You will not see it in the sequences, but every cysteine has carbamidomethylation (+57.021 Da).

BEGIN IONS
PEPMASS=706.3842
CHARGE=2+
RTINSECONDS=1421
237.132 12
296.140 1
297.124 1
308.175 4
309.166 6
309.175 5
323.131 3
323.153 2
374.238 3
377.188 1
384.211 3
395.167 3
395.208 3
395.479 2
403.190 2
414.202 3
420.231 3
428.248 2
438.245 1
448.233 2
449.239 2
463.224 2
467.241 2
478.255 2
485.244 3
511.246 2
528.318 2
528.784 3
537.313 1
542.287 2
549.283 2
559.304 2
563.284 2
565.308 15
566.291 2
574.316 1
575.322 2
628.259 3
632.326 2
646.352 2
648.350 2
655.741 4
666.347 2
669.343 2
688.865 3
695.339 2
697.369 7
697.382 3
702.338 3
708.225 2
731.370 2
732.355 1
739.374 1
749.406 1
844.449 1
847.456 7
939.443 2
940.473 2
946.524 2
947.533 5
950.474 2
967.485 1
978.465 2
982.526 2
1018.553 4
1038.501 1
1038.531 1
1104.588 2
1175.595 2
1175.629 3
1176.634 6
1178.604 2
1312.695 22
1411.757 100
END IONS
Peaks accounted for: 374.238 is y3; 574.316 is y5; 847.456 is y8; 946.524 is y9; 1104.588 is y11; 1175.629 is y12; 1312.695 is y13; 237.132 is b2; 308.175 is b3; 395.208 is b4; 565.308 is b6; 666.347 is b7; 384.211 is b8(2+); 967.485 is b10; 1038.531 is b11; 428.248 is y4-NH3; 377.188 is b4-H2O; 448.233 is b5-H2O; 648.350 is b7-H2O; 749.406 is b8-H2O; 537.313 is a6; 697.369 is precursor-H2O(2+); 1411.757 is precursor
Call: VHASAVTTAEALNK (almost certain)
Elemental formula: C60H102N18O21
Intensity explained: 63%
Protein match: Glycine dehydrogenase (decarboxylating) (gcvP, A5FMT0)
Position in protein: 360-373
Protein's organism: Flavobacterium johnsoniae
Observed mass: 1410.754 Da
Order not shown by the fragments: L12-K14

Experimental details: The biological source of the sample is Flavobacterium johnsoniae. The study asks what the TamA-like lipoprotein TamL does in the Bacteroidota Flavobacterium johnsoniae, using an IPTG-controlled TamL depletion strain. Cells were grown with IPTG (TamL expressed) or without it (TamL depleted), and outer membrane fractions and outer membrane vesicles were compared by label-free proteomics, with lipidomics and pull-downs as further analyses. Digestion was done with trypsin. The instrument in this experiment was timsTOF Pro.